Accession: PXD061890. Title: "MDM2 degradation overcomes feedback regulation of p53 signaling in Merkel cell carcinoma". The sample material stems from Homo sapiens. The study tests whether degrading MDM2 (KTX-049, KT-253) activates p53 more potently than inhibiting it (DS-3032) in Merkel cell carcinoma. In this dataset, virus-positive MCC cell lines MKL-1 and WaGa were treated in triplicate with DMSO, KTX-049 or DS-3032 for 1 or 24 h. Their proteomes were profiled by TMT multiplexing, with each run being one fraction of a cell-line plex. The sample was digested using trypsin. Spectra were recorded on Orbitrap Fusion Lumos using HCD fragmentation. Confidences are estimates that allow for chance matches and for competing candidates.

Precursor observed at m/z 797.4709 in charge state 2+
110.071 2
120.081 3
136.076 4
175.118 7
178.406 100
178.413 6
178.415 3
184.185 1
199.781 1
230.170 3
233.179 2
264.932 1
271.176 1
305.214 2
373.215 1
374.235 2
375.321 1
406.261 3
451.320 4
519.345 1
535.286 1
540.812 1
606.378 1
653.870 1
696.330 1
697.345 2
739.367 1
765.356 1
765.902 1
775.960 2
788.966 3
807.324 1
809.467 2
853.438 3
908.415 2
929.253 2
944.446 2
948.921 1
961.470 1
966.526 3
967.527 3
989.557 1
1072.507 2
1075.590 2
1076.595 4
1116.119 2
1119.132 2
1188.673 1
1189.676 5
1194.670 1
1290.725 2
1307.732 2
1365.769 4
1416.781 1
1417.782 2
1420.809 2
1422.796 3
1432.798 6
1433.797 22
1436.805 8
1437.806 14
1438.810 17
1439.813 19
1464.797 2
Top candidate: (tmtpro)-TLSSC(cam)LLNLIR [90%]
Modifications: a TMTpro tag on the N-terminus and carbamidomethylation on C5 | Chemical formula: C63[13C]7H125N17[15N]2O20S | Calculated monoisotopic mass: 1592.9245 Da | Bond coverage: 6 of 10 | Source protein: Exocyst complex component 6 (EXOC6, Q8TAG9) | Position in protein: 528-538 | Residues whose order the peaks leave open: S4-C5, L7-I10
Fragment ions: 175.12 y1, 271.18 y2-NH3, 305.21 intact tag, 406.26 b1, 519.35 b2, 606.38 b3, 853.44 b5, 966.53 b6, 967.53 b6 M+1, 1075.59 y9, 1188.67 y10